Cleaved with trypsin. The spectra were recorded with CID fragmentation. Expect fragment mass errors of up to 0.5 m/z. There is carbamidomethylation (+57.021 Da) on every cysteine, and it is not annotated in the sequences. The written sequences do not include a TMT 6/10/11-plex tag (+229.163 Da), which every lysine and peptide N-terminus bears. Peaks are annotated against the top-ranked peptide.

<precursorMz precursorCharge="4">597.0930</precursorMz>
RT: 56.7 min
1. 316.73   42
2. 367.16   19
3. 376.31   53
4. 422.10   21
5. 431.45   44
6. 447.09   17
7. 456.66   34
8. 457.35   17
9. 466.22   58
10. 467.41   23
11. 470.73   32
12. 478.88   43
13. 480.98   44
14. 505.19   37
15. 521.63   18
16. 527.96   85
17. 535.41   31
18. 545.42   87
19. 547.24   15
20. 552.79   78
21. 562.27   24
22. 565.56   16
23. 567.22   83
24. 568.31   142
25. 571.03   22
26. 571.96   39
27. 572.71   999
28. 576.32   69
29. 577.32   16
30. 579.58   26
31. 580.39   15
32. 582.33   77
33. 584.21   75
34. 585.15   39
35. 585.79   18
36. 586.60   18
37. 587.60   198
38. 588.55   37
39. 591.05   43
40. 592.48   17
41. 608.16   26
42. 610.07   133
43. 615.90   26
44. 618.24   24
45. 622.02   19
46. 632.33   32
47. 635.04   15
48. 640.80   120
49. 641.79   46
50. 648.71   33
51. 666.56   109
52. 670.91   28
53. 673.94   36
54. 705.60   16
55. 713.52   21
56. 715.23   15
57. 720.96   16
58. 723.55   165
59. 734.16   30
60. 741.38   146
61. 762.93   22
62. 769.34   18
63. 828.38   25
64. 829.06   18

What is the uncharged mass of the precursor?
It comes to 2384.343 Da, via (m/z − 1.00728) × 4.

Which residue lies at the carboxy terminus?
K, that is, lysine.

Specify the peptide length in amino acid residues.
A total of 14 residues.

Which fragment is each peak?
376.31 y1 +K, 610.07 y6^2+, 666.56 y7^2+ +L, 723.55 y8^2+ +N, 466.22 b2 +HV, 527.96 b7^2+, 632.33 b4-98, 316.73 b4-98^2+, 478.88 b7-98^2+, 545.42 b3-18 or y5^2+, 572.71 parent-98^4+, 467.41 b2 iso1

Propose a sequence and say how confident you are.
HVPS(+79.97)PLNLEEVQKK [firm]

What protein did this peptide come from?
SH3-containing GRB2-like protein 3-interacting protein 1 (Sgip1, Q8VD37), residues 368 to 381.

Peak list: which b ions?
b2 and b7.

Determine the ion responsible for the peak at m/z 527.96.
It is b7^2+ at m/z 527.96: the first 7 residues (HVPSPLN), charge 2+.